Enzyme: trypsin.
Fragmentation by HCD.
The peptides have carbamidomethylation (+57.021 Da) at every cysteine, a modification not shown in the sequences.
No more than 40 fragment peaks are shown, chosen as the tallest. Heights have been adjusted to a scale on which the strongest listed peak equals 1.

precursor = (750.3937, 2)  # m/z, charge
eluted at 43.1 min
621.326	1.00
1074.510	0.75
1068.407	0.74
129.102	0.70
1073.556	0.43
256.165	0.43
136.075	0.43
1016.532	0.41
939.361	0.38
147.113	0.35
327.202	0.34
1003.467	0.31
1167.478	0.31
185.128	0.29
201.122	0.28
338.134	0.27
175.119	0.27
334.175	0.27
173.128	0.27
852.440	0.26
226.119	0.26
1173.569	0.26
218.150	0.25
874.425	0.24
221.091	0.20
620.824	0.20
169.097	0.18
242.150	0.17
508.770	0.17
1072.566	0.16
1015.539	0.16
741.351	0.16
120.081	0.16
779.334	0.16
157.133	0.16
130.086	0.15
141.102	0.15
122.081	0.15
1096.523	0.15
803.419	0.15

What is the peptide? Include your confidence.
ALAAVAEAQQEAEAK 90%

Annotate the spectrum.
[(129.102, "y1-18"), (130.086, "y1-17"), (147.113, "y1"), (157.133, "a2"), (185.128, "b2"), (201.122, "y2-17"), (218.150, "y2"), (242.150, "internal-AAV"), (256.165, "b3"), (327.202, "b4"), (874.425, "y8"), (1003.467, "y9"), (1074.510, "y10"), (1173.569, "y11")]

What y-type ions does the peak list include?
y1, y2, y8, y9, y10 and y11.